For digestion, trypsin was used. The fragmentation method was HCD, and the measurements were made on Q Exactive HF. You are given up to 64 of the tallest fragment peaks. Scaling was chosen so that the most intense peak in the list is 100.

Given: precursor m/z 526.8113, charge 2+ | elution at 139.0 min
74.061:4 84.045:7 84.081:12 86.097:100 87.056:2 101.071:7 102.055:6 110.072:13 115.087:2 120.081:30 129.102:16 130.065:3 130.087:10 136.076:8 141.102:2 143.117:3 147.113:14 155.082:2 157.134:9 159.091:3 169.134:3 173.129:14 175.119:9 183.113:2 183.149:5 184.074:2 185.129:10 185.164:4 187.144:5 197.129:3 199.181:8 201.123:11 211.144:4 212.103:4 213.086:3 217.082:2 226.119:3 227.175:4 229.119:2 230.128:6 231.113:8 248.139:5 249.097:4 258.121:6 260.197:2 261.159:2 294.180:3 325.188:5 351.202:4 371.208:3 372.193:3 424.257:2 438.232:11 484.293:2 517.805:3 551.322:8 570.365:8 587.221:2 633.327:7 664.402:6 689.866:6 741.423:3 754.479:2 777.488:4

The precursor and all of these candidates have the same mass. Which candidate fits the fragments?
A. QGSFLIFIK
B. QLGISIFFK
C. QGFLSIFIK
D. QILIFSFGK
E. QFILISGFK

Answer: E, QFILISGFK.

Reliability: near certain, 99%
Assignments: 86.10 -> imm(L/I) | 120.08 -> imm(F) | 129.10 -> y1-H2O | 173.13 -> internal IS-CO | 147.11 -> y1 | 84.08 -> imm(K-NH3) | 438.23 -> y4 | 201.12 -> internal IS | 130.09 -> y1-NH3 | 551.32 -> y5 | 199.18 -> internal IL-CO | 101.07 -> a1 | 84.05 -> imm(Q-NH3) | 664.40 -> y6 | 258.12 -> b2-H2O | 248.14 -> a2 | 777.49 -> y7 | 227.18 -> internal IL | 351.20 -> y3 | 741.42 -> b7-H2O | 294.18 -> y2 | 517.81 -> prec-H2O^2 | 372.19 -> b3-NH3 | 371.21 -> b3-H2O | 261.16 -> internal FI | 484.29 -> b4-H2O | 183.11 -> internal IS-H2O